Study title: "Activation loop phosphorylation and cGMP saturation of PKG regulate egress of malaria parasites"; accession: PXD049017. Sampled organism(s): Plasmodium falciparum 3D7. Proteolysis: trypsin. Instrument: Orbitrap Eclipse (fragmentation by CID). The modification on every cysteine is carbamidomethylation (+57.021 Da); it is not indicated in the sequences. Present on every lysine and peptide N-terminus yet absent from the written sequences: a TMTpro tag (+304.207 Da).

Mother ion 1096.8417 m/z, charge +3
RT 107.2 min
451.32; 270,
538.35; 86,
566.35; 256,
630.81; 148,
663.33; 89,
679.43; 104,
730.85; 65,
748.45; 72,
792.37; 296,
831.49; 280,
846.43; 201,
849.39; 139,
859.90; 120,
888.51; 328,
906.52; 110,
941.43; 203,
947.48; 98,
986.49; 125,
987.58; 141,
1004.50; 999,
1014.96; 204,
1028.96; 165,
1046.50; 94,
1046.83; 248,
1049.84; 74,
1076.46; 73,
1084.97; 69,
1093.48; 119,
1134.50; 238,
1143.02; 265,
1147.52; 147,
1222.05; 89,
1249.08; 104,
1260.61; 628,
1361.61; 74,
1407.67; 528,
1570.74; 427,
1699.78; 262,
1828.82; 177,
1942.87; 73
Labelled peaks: y1+ 451.32; y2+ 566.35; y3+ 679.43; y4+ 846.43; y5+ 947.48; y6+ 1004.50; y10++ 730.85; y12++ 859.90; y13++ 941.43; y14++ 1014.96; y19++ 1249.08; b3+ 663.33; b4+ 792.37; b5+ 849.39; b8+ 1147.52; b9+ 1260.61; b10+ 1407.67; b11+ 1570.74; b12+ 1699.78; b13+ 1828.82; b14+ 1942.87; y4-H3PO4+ 748.45; y6-H3PO4+ 906.52; y6-H2O+ 986.49
Plausible peptides: {"ENDEGPSNIFYEENNEVGTS(+79.97)LDK": "99%"}
Molecular formula: C125[13C]14H213N30[15N]4O55P | Calculated monoisotopic mass: 3287.5004 Da | Backbone bonds with an ion: 16 of 22 | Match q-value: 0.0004 | Protein match: Clathrin light chain (PF3D7_1435500, Q8ILA9) | Order taken from the database: E1-D3, P6-N8, N15-V17